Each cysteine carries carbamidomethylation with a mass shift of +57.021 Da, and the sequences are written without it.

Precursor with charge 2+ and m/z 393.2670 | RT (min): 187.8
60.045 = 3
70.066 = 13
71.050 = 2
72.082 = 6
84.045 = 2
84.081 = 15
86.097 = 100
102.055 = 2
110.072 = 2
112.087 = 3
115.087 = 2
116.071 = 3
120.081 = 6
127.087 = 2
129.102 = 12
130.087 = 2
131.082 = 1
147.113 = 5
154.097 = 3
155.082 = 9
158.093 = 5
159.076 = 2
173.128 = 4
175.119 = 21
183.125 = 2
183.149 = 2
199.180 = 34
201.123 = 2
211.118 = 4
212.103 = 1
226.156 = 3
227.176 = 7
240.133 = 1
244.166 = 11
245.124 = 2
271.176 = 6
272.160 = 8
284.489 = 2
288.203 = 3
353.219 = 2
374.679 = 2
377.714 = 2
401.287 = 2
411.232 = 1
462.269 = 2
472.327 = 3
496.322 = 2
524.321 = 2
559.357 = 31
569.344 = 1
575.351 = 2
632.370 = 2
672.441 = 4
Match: LLSALIR, good, 95%
Modified residues: none
Monoisotopic mass: 784.5171 Da
Mass error: +3.0 ppm
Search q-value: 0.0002
Measured neutral mass: 784.519 Da
Annotated peaks: 86.097 imm L/I | 199.180 a2 | 559.357 y5 | 175.119 y1 | 272.160 int. LSA | 227.176 b2 | 271.176 y2-NH3 | 158.093 y1-NH3 | 173.128 int. LS-CO | 672.441 y6 | 472.327 y4 | 60.045 imm S | 288.203 y2 | 112.087 imm R-NH3 | 401.287 y3 | 201.123 int. LS | 159.076 int. SA | 131.082 int. SA-CO

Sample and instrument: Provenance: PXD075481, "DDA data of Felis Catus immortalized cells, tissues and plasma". The analysed material came from Felis catus. Proteins were digested with trypsin. Acquisition details: instrument Q Exactive HF, fragmentation HCD.